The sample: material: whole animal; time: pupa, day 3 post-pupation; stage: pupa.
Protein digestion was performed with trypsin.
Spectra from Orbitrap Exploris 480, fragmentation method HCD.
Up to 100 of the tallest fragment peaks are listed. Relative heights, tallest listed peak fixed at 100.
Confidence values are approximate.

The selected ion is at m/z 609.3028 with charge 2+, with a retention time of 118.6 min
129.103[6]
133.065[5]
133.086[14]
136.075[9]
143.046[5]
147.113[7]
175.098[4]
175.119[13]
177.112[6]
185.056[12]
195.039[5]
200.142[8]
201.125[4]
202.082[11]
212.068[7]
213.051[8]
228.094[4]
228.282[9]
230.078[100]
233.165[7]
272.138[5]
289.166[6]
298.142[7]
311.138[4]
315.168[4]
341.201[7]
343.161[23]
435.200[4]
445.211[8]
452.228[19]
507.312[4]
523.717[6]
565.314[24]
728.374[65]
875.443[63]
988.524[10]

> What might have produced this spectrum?
DNLFYIYNR
Assignment confidence: 99%

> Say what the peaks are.
230.078 b2
728.374 y5
875.443 y6
565.314 y4
343.161 b3
452.228 y3
175.119 y1
202.082 a2
988.524 y7
136.075 Imm-Y
213.051 b2-NH3
212.068 b2-H2O
289.166 y2
272.138 y2-NH3
435.200 y3-NH3
315.168 a3
311.138 internal FY

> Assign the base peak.
The peak at m/z 230.078 is the ion b2, which here means the first 2 residues (DN), charge 1+.